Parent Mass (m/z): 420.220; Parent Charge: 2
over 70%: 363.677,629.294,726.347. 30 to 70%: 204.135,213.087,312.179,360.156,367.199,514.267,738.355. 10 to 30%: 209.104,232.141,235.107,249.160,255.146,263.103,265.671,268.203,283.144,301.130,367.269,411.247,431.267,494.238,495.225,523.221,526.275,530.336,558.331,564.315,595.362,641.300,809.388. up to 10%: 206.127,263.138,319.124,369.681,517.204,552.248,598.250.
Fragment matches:
m/z 204.135: y2+
m/z 213.087: internal PD
m/z 235.107: internal DF-CO
m/z 263.103: internal DF
m/z 360.156: internal PDF
m/z 363.677: y6++
m/z 367.199: y3+
m/z 514.267: y4+
m/z 523.221: internal PDFY
m/z 629.294: y5+
m/z 726.347: y6+
Best match: LPDFYGK (confident, 99%)
Chemical formula: C41H58N8O11 | Intensity explained: 58% | Backbone bonds with an ion: 5 of 6 | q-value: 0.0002 | From protein: Insecticyanin-A-like (LOC113514606, A0ABM3MYY2) | Position in protein: 36-42 | Protein's organism: Galleria mellonella | Residues the ladder does not order: G6-K7

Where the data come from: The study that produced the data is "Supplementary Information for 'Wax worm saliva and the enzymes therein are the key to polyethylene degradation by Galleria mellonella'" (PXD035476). The sample analysed here came from Galleria mellonella. Saliva diluted in Tris-Cl/NaCl/DTT/glycerol buffer; tryptic peptides separated on Easy-nLC 1000 with PepMap C18 (15 cm), 60 min gradient; Q Exactive HF, data-dependent top-15 HCD, positive mode; Sequest/Proteome Discoverer search. Sample conditions: material: saliva; time: larva; medium: beeswax. For digestion, trypsin was used. MS/MS acquired on Q Exactive HF.